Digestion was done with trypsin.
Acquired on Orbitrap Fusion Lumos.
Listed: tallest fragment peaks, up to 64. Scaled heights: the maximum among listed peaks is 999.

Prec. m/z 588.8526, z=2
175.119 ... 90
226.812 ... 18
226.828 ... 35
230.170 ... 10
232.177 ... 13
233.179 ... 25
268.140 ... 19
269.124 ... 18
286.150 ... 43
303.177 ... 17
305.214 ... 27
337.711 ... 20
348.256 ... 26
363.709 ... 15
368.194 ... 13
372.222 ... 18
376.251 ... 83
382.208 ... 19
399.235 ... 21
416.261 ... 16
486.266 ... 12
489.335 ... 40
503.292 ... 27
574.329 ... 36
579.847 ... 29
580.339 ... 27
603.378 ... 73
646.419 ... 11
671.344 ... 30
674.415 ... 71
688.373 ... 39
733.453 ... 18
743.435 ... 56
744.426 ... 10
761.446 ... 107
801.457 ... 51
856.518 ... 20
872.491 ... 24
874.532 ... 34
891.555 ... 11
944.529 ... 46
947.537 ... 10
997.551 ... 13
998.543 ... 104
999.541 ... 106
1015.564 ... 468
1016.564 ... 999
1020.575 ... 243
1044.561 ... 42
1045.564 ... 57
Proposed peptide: [+304.2071]-AINASLQR (0.99)
Modifications: a TMTpro tag on the N-terminus; Chemical formula: C44[13C]7H90N14[15N]2O15; Error: -3.5 ppm; Share of listed intensity explained: 30%; Bonds covered: 7 of 7; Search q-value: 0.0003; Order taken from the database: none
Marked peaks: [(175.119, "y1"), (303.177, "y2"), (416.261, "y3"), (503.292, "y4"), (574.329, "y5"), (688.373, "y6"), (801.457, "y7"), (376.251, "b1"), (489.335, "b2"), (603.378, "b3"), (674.415, "b4"), (761.446, "b5"), (874.532, "b6"), (286.150, "y2-NH3"), (399.235, "y3-NH3"), (486.266, "y4-NH3"), (671.344, "y6-NH3"), (743.435, "b5-H2O"), (744.426, "b5-NH3"), (856.518, "b6-H2O"), (348.256, "a1"), (646.419, "a4"), (733.453, "a5"), (579.847, "prec-H2O^2"), (580.339, "prec-NH3^2"), (305.214, "tag ion")]